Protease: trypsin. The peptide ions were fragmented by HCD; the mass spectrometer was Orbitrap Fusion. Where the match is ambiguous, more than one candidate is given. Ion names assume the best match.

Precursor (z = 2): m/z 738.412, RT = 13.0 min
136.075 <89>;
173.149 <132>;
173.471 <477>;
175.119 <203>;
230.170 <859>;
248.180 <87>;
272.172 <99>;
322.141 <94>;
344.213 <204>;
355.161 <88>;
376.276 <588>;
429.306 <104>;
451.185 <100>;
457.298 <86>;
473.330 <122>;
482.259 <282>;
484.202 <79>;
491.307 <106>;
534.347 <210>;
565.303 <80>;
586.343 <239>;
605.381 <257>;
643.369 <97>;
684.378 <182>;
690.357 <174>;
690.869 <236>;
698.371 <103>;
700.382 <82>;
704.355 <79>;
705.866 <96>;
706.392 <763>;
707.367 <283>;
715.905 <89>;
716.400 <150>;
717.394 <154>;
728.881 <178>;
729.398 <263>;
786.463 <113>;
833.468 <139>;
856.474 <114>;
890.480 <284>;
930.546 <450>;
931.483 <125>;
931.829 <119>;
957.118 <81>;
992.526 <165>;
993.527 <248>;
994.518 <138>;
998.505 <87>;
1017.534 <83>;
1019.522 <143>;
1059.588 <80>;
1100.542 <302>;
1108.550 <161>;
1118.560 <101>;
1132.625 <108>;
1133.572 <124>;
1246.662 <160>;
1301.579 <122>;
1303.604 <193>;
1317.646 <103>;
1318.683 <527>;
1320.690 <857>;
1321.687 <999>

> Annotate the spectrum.
* 230.170 = cleaved tag
* 376.276 = y1
* 1100.542 = b9
* 890.480 = y7
* 729.398 = precursor-H2O^2
* 586.343 = b3
* 344.213 = b1
* 1019.522 = y8
* 833.468 = y6
* 856.474 = b7
* 491.307 = y2
* 429.306 = a2
* 643.369 = b4
* 457.298 = b2
* 700.382 = b5

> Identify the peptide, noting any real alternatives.
[TMT6plex]-NLEGGGVEDK[TMT6plex]
Assignment confidence: 99%

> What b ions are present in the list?
b1, b2, b3, b4, b5, b7 and b9.

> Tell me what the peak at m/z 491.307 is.
m/z 491.307 is identified as y2, representing the last 2 residues (DK), charge 1+.